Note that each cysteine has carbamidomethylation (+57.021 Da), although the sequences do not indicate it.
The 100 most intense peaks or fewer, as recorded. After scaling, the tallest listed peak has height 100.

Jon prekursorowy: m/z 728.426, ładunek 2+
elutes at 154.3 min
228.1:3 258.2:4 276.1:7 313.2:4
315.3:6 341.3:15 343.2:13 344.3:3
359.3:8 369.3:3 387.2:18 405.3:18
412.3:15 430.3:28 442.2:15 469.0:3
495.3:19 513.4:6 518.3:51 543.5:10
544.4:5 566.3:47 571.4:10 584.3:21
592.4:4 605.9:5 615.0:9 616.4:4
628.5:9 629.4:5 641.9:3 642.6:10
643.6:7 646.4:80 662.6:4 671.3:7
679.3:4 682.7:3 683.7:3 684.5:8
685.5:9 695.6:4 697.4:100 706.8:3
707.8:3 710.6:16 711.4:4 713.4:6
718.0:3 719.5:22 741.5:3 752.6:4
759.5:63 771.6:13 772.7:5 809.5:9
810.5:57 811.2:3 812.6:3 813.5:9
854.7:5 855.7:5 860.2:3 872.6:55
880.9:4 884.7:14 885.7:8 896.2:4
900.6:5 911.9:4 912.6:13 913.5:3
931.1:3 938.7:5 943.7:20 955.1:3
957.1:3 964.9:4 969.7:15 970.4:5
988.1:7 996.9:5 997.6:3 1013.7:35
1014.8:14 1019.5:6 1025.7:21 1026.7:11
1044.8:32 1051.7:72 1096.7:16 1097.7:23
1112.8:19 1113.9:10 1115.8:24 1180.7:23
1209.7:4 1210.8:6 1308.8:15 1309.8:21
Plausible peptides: {"[Carbamyl]-ALIATAILQLEEK": "90%"}
Mods: carbamylation on the N-terminus; Elemental formula: C65H114N16O21; Monoisotopic mass: 1454.8344 Da; Cleavages seen: 11 of 12; Taxon: Bacillus subtilis
Marked peaks: 276.1 [y2+], 405.3 [y3+], 518.3 [y4+], 646.4 [y5+], 759.5 [y6+], 872.6 [y7+], 943.7 [y8+], 1044.8 [y9+], 1115.8 [y10+], 615.0 [y11++], 228.1 [b2+], 341.3 [b3+], 412.3 [b4+], 513.4 [b5+], 584.3 [b6+], 697.4 [b7+], 810.5 [b8+], 938.7 [b9+], 1051.7 [b10+], 1180.7 [b11+], 1309.8 [b12+], 258.2 [y2-H2O+], 387.2 [y3-H2O+], 628.5 [y5-H2O+], 741.5 [y6-H2O+], 1097.7 [y10-H2O+], 1210.8 [y11-H2O+], 495.3 [b5-H2O+], 566.3 [b6-H2O+], 313.2 [a3+], 719.5 [precursor-H2O++]

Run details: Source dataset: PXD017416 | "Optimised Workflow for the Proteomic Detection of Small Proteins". Sample: Bacillus subtilis subsp. subtilis str. 168. Sample conditions: strain: 168 trp+; material: cells; extract: Lys-C digest; method: LTQ Orbitrap Elite, CID. Ion dissociation was performed by CID. Fragment tolerance: 0.5 m/z.